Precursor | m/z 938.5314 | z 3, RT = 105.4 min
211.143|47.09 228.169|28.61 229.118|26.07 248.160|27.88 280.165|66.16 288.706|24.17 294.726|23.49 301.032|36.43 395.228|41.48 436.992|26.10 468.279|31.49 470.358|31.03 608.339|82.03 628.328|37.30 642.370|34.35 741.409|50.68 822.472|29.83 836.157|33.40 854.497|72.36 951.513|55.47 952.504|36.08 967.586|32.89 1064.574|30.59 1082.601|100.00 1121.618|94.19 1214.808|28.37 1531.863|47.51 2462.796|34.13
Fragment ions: y(2) +TK at 248.16; y(3) +F at 395.23; y(6) +GGV at 608.34; y(8) +TL at 822.47; y(9) +E at 951.51; y(11) +GI at 1121.62; y(15) at 1531.86; b(6) at 628.33; b(7) +L at 741.41; b(8) +L at 854.50; b(9) +L at 967.59; b(10) +D at 1082.60; int(PL) at 211.14; int(VK) at 228.17; int(EV) at 229.12; int(PLSLG) at 468.28
Interpretation: GEVKDVLLLDVTPLSLGIETLGGVFTK [probable]
Modified residues: none
Molecular formula: C129H217N29O40
Error: -4.0 ppm
Precursor neutral mass: 2812.572 Da

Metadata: Source species: Nitrospira moscoviensis. Sample details: run type: fraction series; strain: M-1; genome: NZ_CP011801.1; material: cells; medium: NOB mineral salts medium with nitrite; setting: membrane bioreactor, steady state; extract: soluble protein fraction, high pH reversed-phase fractionated; fraction: high pH fraction 1. The peptides come from proteins digested with trypsin. What were the spectra measured on? Q Exactive.